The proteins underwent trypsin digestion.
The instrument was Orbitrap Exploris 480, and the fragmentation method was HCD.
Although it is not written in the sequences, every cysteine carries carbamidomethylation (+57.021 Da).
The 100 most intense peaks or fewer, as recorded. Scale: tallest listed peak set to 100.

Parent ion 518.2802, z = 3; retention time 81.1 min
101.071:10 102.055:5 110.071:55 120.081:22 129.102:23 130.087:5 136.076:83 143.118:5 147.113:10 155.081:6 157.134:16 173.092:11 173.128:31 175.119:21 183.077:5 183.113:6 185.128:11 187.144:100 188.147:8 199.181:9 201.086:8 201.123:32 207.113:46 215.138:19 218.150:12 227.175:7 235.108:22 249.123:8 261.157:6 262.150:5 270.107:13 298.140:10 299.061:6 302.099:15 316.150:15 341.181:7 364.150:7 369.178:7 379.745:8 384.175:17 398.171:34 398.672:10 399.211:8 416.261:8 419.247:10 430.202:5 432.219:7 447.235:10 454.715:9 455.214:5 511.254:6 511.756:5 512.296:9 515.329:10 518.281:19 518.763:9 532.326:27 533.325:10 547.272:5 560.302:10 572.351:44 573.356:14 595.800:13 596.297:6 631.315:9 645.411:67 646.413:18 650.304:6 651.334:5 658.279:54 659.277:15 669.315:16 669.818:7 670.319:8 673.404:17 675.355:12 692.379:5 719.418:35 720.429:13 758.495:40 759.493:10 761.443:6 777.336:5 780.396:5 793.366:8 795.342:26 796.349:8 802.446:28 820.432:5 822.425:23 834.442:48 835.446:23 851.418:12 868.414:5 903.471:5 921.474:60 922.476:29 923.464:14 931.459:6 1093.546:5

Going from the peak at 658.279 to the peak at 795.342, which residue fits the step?
The distance between the peaks is 137.063, which fits the residue mass of histidine (H), 137.059.

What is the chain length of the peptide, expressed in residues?
The peptide is 13 residues long.

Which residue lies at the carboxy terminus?
The residue is arginine (R).

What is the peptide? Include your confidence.
#1 RDEAADHLLLIMR - almost certain, 99%

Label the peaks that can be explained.
102.055,immonium E
110.071,immonium H
175.119,y1
379.745,y6²⁺
398.171,b7²⁺
398.672,b7²⁺ iso1
419.247,y3
454.715,b8²⁺
455.214,b8²⁺ iso1
511.254,b9²⁺
511.756,b9²⁺ iso1
518.281,p³⁺
532.326,y4
533.325,y4 iso1
645.411,y5
646.413,y5 iso1
658.279,b6
659.277,b6 iso1
758.495,y6
759.493,y6 iso1
777.336,b7-H2O
795.342,b7
796.349,b7 iso1
Apparently also in the isolation window: LSDFGVQLR, charge 2, m/z 517.78; its peaks: b2 201.123, b3 316.150, y3 416.261, y4 515.329, y5 572.351, y6 719.418, y7 834.442, y8 921.474